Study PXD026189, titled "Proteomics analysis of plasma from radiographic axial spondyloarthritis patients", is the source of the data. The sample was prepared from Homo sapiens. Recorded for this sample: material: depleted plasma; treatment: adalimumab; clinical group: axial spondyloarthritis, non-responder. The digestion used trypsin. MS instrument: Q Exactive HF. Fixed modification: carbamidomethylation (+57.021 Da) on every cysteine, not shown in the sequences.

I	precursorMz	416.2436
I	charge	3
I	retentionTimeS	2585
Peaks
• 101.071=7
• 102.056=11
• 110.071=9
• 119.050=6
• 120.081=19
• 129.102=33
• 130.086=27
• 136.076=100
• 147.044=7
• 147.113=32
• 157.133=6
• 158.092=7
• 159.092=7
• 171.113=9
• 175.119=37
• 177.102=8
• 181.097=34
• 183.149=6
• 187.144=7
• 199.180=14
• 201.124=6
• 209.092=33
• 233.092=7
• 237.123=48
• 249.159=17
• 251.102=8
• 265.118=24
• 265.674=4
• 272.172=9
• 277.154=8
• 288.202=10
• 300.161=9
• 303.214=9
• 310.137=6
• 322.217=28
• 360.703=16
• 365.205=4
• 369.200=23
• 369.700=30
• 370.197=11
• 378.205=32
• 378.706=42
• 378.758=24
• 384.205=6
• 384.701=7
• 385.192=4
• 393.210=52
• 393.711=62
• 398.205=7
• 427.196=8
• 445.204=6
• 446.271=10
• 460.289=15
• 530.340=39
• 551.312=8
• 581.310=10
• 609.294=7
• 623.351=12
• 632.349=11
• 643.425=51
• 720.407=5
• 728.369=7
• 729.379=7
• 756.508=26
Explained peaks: 102.06 a1, 136.08 Imm-Y, 158.09 y1-NH3, 175.12 y1, 209.09 b2-H2O, 265.67 y4^2+, 303.21 y2, 310.14 b3-H2O, 322.22 y5^2+, 378.21 TYI internal, 378.76 y6^2+, 460.29 y7^2+, 530.34 y4, 643.43 y5, 756.51 y6
Top candidate: EPTYILNIKR, very strong, 99%
Calculated monoisotopic mass: 1245.7081 Da
Mass error: +0.7 ppm
Matched intensity: 37%
Bonds covered: 6 of 9
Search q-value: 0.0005
Source protein: Apolipoprotein B-100 (APOB, P04114)
Species: Homo sapiens
Termini: one end was not made by the enzyme